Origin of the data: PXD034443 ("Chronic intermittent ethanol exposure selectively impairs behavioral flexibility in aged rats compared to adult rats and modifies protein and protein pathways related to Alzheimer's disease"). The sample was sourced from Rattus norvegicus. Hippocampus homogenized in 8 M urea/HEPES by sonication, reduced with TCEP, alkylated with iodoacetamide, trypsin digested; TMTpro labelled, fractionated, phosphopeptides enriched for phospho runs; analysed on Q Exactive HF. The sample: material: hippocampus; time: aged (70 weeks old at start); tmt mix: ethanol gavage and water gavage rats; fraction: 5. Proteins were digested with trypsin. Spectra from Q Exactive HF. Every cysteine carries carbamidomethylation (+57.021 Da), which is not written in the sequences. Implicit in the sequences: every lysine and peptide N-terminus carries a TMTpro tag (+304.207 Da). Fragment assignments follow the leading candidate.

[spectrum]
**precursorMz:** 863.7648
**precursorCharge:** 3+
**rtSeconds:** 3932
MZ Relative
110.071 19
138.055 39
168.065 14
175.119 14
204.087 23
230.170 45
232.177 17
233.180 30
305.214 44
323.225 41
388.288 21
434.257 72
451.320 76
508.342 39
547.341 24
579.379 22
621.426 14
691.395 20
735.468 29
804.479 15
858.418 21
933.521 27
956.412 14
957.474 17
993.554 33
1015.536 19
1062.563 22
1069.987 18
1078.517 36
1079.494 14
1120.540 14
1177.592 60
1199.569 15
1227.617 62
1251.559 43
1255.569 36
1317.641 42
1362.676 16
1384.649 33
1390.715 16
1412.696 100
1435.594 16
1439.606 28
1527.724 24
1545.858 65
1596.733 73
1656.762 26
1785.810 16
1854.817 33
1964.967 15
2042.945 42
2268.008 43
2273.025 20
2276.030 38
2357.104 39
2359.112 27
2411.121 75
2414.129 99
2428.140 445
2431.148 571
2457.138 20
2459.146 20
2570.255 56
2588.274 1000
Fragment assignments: y1+ +K at 451.320, y2+ +Q at 579.379, y4+ +GV at 735.468, y6+ +EE(na) at 1015.536, y8+ +PD at 1227.617, y10+ +AN at 1412.696, y11+ +D at 1527.724, y12+ +E at 1656.762, y13+ +E at 1785.810, y16+ +GSL at 2042.945, y17++ +L at 1078.517, b1+ +E at 434.257, b2+ +L at 547.341, b4+ +GS at 691.395, b5+ +L at 804.479, b6+ +E at 933.521, b7+ +E at 1062.563, b8+ +D at 1177.592, b10+ +AN at 1362.676, b14+ at 1854.817, tag ion at 305.214
Putative peptide: ELGSLEEDANPDEEGVQK, carrying a sodium ion in place of a proton (+21.982 Da) at an undetermined site (prob. 90%)
Protein: Protein canopy homolog 3 (Cnpy3, G3V828); Location: 332-349; Precursor neutral mass: 2588.273 Da